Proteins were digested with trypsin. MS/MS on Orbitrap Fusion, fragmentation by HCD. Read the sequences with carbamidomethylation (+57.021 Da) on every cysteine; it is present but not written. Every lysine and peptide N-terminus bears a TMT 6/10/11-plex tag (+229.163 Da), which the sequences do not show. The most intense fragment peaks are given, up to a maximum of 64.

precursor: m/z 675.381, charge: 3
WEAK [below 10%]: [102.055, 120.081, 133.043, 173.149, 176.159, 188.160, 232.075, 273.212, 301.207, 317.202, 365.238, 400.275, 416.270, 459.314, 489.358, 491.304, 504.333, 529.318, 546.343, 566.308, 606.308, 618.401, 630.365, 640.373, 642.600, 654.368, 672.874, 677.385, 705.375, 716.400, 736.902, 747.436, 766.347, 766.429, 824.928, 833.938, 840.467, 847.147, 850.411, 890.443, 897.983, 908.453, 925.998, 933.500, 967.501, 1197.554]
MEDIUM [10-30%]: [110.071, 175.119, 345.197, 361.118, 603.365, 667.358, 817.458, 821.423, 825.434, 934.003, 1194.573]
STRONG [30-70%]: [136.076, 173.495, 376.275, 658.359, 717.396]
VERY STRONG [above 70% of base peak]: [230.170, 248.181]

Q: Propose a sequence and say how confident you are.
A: DFGGVTSGKPEDK
Match confidence: 99%

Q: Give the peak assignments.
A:
102.055: E immonium
120.081: F immonium
230.170: cleaved tag
317.202: a1
345.197: b1
376.275: y1
491.304: y2
529.318: y5-NH3^2
603.365: TSGK internal
606.308: b4
654.368: b9^2
677.385: a5
705.375: b5
717.396: y4
824.928: b12^2
825.434: b12^2 M+1
840.467: y12^2

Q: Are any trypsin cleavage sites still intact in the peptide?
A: The peptide contains none.

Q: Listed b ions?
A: b1, b4, b5, b9 and b12.

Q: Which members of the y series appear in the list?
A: y1, y2, y4 and y12.

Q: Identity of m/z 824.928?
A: The annotation at m/z 824.928 is b12^2, which stands for the first 12 residues (DFGGVTSGKPED), charge 2+.